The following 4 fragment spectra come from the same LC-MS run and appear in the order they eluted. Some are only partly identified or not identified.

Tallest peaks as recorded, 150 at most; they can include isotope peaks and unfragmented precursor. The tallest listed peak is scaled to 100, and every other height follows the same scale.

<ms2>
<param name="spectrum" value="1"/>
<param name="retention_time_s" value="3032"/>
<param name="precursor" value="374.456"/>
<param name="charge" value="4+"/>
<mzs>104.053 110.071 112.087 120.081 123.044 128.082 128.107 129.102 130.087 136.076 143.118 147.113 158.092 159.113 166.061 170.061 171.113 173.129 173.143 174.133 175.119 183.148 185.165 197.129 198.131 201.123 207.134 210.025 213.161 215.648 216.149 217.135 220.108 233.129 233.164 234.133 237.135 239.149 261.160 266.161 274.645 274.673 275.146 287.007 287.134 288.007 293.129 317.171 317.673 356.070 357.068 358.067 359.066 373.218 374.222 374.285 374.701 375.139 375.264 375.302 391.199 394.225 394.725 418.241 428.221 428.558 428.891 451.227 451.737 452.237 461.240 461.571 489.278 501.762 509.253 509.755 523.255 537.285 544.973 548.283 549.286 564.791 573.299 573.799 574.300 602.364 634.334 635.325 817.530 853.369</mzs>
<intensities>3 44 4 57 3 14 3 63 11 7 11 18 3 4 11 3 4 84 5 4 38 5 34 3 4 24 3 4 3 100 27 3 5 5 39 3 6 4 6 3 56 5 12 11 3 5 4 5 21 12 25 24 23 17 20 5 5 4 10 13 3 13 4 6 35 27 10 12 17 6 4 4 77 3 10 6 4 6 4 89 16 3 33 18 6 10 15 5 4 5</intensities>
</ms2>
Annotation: y1 = 175.119, y3^2 = 215.648, y6^2 = 394.225, y7^2 = 451.737, y8^2 = 509.253, y9^2 = 573.299, y10^3 = 428.221, y11^3 = 461.240, b2 = 213.161, y1-17 = 158.092, y3-17^2 = 207.134, y9-17^2 = 564.791, a2 = 185.165, immonium H = 110.071, immonium R-17 = 112.087, y3^2 iso1 = 216.149, y6^2 iso1 = 394.725, y10^3 iso1 = 428.558, y10^3 iso2 = 428.891, y7^2 iso1 = 452.237, y11^3 iso1 = 461.571, y8^2 iso1 = 509.755, y9^2 iso1 = 573.799, y9^2 iso2 = 574.300
Putative peptide: LVHKDDIEDVRR
Confidence: 0.95
Explained intensity: 32%

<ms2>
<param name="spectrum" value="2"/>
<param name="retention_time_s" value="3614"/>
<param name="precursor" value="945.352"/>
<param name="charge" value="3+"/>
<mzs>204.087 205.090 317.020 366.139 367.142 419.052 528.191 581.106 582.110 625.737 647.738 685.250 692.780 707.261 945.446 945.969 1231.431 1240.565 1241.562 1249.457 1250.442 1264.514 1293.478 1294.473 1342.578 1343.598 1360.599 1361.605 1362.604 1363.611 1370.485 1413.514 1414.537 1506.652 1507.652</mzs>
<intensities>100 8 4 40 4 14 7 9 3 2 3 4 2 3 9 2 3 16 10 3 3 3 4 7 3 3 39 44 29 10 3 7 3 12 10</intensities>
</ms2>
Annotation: no ion series assigned
Putative peptide: unidentified

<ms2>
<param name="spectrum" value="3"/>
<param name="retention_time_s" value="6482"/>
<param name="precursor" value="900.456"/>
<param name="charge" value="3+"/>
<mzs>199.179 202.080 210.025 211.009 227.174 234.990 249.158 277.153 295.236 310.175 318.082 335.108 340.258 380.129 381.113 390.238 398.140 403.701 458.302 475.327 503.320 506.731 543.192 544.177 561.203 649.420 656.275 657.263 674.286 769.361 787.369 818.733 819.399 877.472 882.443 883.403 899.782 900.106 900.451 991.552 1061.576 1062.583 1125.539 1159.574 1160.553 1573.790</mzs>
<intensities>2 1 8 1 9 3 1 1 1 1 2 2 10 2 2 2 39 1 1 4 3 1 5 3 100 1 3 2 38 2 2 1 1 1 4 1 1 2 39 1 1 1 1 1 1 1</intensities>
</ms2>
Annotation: no ion series assigned
Putative peptide: no peptide assigned

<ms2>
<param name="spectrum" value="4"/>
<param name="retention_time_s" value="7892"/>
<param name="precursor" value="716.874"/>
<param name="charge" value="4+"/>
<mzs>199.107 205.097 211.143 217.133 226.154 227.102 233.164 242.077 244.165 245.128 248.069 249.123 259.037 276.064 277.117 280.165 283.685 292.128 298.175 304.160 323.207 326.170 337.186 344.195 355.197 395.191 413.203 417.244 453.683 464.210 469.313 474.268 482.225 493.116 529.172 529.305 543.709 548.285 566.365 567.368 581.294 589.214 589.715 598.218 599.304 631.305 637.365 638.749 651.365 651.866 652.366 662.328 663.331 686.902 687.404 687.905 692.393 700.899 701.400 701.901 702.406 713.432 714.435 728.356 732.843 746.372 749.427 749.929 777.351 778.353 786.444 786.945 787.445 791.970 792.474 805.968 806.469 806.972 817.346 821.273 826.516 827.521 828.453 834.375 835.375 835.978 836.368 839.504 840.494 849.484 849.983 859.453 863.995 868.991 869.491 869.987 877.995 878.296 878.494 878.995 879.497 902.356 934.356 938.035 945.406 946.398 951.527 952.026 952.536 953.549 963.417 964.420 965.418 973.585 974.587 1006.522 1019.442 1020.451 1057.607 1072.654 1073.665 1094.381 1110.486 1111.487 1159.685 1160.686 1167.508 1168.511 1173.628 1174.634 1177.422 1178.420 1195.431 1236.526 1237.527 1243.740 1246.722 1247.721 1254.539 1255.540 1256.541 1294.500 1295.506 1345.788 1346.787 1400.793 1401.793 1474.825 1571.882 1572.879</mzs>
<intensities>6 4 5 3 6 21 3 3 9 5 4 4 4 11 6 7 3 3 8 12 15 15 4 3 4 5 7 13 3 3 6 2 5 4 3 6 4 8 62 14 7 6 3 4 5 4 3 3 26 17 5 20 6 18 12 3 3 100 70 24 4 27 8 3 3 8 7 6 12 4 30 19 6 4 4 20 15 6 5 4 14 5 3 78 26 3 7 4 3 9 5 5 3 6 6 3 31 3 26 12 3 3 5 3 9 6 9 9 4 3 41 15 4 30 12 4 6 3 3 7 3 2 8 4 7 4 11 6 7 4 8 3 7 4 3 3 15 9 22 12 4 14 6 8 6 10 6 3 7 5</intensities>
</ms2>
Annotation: no ion series assigned
Putative peptide: no reliable match

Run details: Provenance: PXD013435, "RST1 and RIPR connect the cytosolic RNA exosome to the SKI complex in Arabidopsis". The biological source of the sample is Arabidopsis thaliana. Conditions of this sample: strain: Col-0; material: flower buds. Proteins were cut into peptides with trypsin. Analysis was carried out on Q Exactive.